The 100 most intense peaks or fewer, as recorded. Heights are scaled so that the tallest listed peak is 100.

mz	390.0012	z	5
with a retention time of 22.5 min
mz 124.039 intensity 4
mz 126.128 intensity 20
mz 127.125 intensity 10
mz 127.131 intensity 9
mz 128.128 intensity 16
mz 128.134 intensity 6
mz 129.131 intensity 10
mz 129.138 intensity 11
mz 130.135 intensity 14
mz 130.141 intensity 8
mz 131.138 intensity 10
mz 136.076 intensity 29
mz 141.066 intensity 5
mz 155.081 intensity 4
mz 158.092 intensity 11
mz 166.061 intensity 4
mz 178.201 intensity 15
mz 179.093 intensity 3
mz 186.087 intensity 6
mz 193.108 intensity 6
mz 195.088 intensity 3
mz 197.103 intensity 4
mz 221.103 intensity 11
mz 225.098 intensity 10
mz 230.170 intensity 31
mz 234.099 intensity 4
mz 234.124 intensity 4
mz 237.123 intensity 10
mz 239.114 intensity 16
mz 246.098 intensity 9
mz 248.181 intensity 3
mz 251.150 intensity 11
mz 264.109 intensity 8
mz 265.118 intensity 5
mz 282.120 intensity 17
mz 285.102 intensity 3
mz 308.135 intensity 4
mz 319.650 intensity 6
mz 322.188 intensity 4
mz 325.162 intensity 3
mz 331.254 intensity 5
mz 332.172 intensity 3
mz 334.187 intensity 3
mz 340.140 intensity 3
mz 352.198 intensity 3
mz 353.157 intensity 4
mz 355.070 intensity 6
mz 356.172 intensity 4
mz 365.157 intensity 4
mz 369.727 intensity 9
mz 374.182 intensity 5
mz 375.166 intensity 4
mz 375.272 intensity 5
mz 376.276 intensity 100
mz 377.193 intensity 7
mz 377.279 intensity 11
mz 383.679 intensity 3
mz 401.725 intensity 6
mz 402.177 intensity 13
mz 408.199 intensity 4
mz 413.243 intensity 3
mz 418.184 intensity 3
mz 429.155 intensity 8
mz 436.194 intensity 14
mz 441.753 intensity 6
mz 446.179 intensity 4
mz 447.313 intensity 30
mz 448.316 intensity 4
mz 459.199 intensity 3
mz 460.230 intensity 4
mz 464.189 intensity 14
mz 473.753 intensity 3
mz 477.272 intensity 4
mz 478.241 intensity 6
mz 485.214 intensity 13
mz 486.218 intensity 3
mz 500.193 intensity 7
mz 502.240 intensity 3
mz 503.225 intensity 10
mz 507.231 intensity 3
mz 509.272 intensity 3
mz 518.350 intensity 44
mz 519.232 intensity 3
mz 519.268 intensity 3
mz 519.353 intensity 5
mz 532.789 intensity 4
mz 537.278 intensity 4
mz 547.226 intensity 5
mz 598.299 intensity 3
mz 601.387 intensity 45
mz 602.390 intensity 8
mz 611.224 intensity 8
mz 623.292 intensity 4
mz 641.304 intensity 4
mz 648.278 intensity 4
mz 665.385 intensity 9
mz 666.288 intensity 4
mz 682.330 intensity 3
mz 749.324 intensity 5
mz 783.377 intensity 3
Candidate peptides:
1) NAIHTYTQAGSHM[Oxidation]AAK[TMT6plex]	very high
Modified residues: oxidation on M13 and a TMT 6/10/11-plex tag on K16; Molecular formula: C80[13C]4H133N24[15N]O26S; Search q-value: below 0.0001; Neutral mass: 1944.970 Da; Order not fixed by the main ion series: N1-A2, I3-T5, Y6-Q8, G10-S11
Matched peaks:
reporter	126.13
reporter	127.13
reporter	127.13
reporter	128.13
reporter	128.13
reporter	129.13
reporter	129.14
reporter	130.14
reporter	130.14
reporter	131.14
imm Y	136.08
a2+	158.09
b2+	186.09
tag ion	230.17
int(GSH-H2O)	264.11
int(GSH)	282.12
int(AIH)	322.19
int(IHT-H2O)	334.19
int(IHT)	352.20
int(AGSH)	353.16
y5-CH4SO++	369.73
y1+	376.28
y1+ isotope	377.28
y5++	401.73
int(HTY)	402.18
int(GSHM[Oxidation])	429.16
y7-CH4SO++	441.75
y2+	447.31
y2+ isotope	448.32
y7++	473.75
y8-CH4SO++	477.27
int(HTYT)	503.23
y8++	509.27
y3+	518.35
b5-H2O+	519.27
y3+ isotope	519.35
b5+	537.28
y4-CH4SO+	601.39
y4-CH4SO+ isotope	602.39
b12++	641.30
y4+	665.39
b6-H2O+	682.33
b7-H2O+	783.38

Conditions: The sample was obtained from Mus musculus. The sample: run type: fraction series; material: liver; genotype: Hlcs floxed; time: 24 h fasted; tmt mix: eGFP-injected control and iCre-injected Hlcs liver knockout; fraction: 21. For digestion, trypsin was used. Peptides were fragmented with HCD and the spectra were recorded on Orbitrap Fusion Lumos.